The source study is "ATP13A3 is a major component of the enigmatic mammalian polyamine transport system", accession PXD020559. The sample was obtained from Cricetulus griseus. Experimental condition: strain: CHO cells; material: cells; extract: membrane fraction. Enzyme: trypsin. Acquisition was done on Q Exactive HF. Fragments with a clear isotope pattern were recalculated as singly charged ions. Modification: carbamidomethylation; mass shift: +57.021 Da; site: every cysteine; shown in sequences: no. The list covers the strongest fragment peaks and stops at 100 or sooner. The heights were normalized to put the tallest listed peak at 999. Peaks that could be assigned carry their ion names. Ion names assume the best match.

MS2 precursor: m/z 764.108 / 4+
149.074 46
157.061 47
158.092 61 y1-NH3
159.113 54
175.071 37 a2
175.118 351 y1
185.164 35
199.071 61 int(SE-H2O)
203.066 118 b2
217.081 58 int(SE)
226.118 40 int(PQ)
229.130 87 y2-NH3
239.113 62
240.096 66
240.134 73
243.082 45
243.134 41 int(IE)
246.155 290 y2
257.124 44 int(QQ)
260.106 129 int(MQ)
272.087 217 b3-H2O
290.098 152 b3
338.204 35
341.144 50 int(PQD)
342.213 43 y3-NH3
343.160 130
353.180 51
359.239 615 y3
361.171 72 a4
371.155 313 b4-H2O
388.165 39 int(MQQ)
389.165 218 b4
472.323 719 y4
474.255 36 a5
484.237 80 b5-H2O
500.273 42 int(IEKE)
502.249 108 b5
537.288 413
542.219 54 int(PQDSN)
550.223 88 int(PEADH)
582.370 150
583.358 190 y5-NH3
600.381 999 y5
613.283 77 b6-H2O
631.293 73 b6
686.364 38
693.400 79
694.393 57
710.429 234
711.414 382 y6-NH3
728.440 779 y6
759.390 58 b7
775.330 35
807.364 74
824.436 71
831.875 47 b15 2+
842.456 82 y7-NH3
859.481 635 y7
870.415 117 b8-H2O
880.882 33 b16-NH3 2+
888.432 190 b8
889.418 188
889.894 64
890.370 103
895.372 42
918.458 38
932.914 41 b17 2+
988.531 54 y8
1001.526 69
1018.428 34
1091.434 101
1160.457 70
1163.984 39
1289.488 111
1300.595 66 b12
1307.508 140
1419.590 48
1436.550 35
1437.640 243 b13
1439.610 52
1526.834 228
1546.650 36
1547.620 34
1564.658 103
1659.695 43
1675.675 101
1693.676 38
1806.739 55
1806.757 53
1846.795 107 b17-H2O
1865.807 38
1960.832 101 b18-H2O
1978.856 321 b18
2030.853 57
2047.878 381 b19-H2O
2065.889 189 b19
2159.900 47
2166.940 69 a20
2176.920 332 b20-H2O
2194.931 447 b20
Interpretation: SDSVIEKEPEADHPQDSNSEMQQILAR
Assignment confidence: 99%
Modified residues: none | Formula: C125H201N37O50S | Cleavages seen: 20 of 26 | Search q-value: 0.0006 | Protein: Nucleolar GTP-binding protein 2 (Gnl2, G3HE17)